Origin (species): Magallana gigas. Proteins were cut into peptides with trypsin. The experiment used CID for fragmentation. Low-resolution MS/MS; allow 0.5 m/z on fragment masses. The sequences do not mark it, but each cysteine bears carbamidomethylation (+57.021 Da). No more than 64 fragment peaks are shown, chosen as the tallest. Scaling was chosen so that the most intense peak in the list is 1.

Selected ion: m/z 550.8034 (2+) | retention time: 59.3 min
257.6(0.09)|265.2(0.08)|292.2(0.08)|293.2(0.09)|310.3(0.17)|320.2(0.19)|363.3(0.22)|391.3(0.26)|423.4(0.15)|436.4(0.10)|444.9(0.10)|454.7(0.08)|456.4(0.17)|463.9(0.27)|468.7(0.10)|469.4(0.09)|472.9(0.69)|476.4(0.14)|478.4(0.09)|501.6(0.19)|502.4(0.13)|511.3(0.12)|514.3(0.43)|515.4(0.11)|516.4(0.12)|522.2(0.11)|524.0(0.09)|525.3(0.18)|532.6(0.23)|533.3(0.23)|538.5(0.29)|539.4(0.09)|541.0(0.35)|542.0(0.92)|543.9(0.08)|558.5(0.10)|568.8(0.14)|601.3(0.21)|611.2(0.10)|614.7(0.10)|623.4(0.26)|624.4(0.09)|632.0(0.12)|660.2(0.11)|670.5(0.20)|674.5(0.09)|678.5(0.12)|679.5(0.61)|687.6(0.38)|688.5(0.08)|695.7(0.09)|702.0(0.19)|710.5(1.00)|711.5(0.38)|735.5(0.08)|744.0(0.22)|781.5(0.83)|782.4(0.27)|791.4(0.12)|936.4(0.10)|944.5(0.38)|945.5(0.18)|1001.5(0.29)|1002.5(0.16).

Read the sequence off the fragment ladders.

At charge 2+, a precursor m/z of 550.8034 gives a neutral mass of 1099.592 Da.

y-ion ladder, read starting at the C-terminus, from H2O plus a proton (19.018):
y2 310.3: +291.3 = possibly C(+57.02) + M, or K/Q + Y
y3 423.4: +113.1 = L/I
y4 522.2: +98.8 = V
y5 623.4: +101.2 = T
y6 710.5: +87.1 = S
y7 781.5: +71.0 = A
y8 944.5: +163.0 = Y
y9 1001.5: +57.0 = G
Between the last y ion and the whole peptide (MH+): 99.1 = V

b ladder, read from the N-terminal end, beginning with a proton (1.007):
b(n) 320.2: +319.2 = possibly R + Y
b(n) 791.4: +471.2 = an unresolved gap
Subtract the last b ion from the whole peptide (MH+, less water): 291.2 = possibly C(+57.02) + M, or K/Q + Y

From these steps alone: VGYASTVL[gap 291.3]. Each L may be isoleucine.

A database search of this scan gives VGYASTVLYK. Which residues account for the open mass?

The gap of 291.3 is YK, calculated 291.158.
Total: 1099.591 Da calculated, 1099.592 Da from the precursor.

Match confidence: 99%
Interpreted peaks: 293.2 is y2-NH3 | 310.3 is y2 | 320.2 is b3 | 363.3 is a4 | 391.3 is b4 or y7++ | 423.4 is y3 | 472.9 is y8++ | 522.2 is y4 | 542.0 is precursor-H2O++ | 623.4 is y5 | 624.4 is y5 M+1 | 710.5 is y6 | 711.5 is y6 M+1 | 781.5 is y7 | 782.4 is y7 M+1 | 791.4 is b8 | 944.5 is y8 | 945.5 is y8 M+1 | 1001.5 is y9 | 1002.5 is y9 M+1